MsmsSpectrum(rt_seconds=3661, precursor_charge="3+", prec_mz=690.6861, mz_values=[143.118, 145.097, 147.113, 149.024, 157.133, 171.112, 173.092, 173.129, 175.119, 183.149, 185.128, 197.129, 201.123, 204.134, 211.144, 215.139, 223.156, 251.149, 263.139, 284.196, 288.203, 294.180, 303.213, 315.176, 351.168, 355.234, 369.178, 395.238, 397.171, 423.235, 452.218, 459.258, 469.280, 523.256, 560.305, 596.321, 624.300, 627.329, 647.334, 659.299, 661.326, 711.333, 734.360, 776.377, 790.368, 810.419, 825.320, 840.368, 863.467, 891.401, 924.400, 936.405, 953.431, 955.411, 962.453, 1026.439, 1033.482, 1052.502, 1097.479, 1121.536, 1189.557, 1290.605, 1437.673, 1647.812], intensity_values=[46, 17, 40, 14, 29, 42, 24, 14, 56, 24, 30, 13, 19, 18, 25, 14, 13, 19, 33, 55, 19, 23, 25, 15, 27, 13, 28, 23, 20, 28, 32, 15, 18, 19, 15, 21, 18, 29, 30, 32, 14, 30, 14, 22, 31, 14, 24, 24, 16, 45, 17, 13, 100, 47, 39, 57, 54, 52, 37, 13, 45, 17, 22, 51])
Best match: TALHPLFTHVYEENDRK - confident, 99%
Modified residues: none | Elemental formula: C93H140N26O28 | Calculated mass: 2069.0330 Da | Precursor error: +1.7 ppm | Intensity explained: 30% | Bond coverage: 11 of 16 | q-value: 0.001 | Protein match: Elongation factor 1-gamma, putative (G4LXB1) | Position in protein: 161-177 | Organism: Schistosoma mansoni | Cleavage: one end was not made by the enzyme | Residues whose order the peaks leave open: T1-A2, L3-H4, P5-L6, E13-D15
Marked peaks: 147.113: y1, 303.213: y2, 661.326: y5, 790.368: y6, 953.431: y7, 1052.502: y8, 1189.557: y9, 1290.605: y10, 1437.673: y11, 1647.812: y13, 173.092: b2, 423.235: b4, 936.405: y7-NH3, 145.097: a2, 395.238: a4, 459.258: int(PLFT), 596.321: int(PLFTH)

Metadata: Material from Schistosoma mansoni was analysed. Sample details: material: male head; time: adult, 45 days after mouse infection; sex: male. Digestion was done with trypsin.